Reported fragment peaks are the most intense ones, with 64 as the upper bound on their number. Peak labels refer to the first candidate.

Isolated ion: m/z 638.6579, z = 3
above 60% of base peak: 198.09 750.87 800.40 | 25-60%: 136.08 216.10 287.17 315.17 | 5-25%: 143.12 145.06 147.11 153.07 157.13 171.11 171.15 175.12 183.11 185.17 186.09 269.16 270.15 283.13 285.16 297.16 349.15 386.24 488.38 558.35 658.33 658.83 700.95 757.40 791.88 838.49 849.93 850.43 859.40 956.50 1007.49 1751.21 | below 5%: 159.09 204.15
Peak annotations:
175.12 y1
558.35 y4
658.33 y10++
750.87 y12++
800.40 y13++
849.93 y14++
145.06 b2
216.10 b3
315.17 b4
757.40 y6-NH3
1007.49 y8-NH3
791.88 y13-NH3++
198.09 b3-H2O
297.16 b4-H2O
287.17 a4
143.12 int AV-CO
171.11 int AV
186.09 int GQ
285.16 int VGQ
349.15 int GQY
136.08 imm. Y
658.83 y10++ isotope
850.43 y14++ isotope
Proposed sequence: GSAVVGQYQSYSEQVRR 90%
Formula: C81H128N26O28
Calculated monoisotopic mass: 1912.9391 Da
Mass error: +6.6 ppm
Cleavages seen: 7 of 16
Species: Homo sapiens

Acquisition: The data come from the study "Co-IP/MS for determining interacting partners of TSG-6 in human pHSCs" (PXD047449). The sample comes from Homo sapiens. The sample: material: primary hepatic stellate cells; treatment: vehicle (PBS); time: 1 h; extract: anti-His tag co-immunoprecipitation. For digestion, trypsin was used. How were the spectra acquired? On Orbitrap Fusion, using HCD.